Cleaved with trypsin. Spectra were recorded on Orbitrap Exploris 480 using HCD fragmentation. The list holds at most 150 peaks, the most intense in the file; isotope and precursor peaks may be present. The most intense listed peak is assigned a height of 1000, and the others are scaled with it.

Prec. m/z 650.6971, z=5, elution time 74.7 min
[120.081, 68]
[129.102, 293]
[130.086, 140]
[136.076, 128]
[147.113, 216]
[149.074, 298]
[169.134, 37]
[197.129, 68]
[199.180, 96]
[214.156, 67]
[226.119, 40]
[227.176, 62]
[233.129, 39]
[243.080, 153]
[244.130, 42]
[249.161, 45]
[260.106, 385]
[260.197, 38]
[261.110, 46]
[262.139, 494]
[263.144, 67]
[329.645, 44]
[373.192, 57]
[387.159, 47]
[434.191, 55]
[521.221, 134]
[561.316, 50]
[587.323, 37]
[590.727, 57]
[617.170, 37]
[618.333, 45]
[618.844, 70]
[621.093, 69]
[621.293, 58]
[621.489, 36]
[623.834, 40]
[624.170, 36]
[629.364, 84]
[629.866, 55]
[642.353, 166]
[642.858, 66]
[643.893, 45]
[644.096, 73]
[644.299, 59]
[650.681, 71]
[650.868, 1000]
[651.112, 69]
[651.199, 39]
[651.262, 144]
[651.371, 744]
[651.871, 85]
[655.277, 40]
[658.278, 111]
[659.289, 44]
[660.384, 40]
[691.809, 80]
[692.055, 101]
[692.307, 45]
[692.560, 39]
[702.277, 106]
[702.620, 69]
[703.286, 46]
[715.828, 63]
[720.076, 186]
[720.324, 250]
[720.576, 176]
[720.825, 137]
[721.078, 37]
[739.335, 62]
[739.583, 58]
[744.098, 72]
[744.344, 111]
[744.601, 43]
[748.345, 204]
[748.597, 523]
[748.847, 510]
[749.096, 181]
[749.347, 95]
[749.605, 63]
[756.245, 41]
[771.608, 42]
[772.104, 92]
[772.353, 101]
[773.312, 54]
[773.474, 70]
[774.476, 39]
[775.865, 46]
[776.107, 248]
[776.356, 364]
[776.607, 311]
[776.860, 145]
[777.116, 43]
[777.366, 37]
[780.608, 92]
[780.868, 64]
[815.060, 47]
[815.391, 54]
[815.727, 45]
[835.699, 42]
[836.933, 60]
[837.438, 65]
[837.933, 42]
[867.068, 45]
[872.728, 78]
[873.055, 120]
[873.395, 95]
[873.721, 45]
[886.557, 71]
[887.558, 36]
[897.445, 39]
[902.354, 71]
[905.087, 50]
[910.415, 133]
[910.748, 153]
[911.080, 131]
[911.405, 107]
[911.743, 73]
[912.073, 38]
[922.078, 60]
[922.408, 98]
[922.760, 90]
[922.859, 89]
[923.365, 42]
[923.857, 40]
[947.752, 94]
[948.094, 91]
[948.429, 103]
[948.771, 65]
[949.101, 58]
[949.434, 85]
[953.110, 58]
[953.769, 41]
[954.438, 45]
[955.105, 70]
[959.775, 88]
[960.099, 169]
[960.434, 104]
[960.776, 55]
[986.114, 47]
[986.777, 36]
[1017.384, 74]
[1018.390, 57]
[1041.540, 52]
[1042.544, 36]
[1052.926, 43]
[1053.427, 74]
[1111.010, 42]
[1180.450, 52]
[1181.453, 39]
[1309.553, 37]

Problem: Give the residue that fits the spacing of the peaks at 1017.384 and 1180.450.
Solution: That is a gap of 163.066, so it matches tyrosine (Y) (residue mass 163.063).

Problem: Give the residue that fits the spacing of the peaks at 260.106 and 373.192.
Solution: gap=113.086; residue=leucine or isoleucine (L/I); residue mass=113.084

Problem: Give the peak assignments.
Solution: 147.113 y1+, 262.139 y2+, 434.191 y4+, 521.221 y5+, 658.278 y6+, 329.645 y6++, 773.312 y7+, 387.159 y7++, 902.354 y8+, 1017.384 y9+, 1180.450 y10+, 590.727 y10++, 922.859 y15++, 1052.926 y17++, 702.277 y17+++, 922.078 y22+++, 959.775 y23+++, 260.106 b2+, 373.192 b3+, 910.415 b21+++, 129.102 y1-H2O+, 130.086 y1-NH3+, 244.130 y2-H2O+, 243.080 b2-NH3+, 561.316 int. ERFK, 120.081 imm F, 136.076 imm Y, 261.110 b2+ iso1, 263.144 y2+ iso1, 910.748 b21+++ iso1, 911.080 b21+++ iso2, 922.408 y22+++ iso1, 923.365 y15++ iso1, 1018.390 y9+ iso1, 1053.427 y17++ iso1, 1181.453 y10+ iso1

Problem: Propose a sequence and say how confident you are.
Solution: MQILVERFKPYC[+57.0215]NFDKYDEDHSGDDK
Posterior probability: 0.99

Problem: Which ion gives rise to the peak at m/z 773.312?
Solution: m/z 773.312: y7+, the last 7 residues (DHSGDDK), charge 1+.

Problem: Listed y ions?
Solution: y1, y2, y4, y5, y6, y7, y8, y9, y10, y15, y17, y22 and y23.

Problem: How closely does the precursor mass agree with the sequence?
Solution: theoretical_mz=650.6981; error=-1.6 ppm.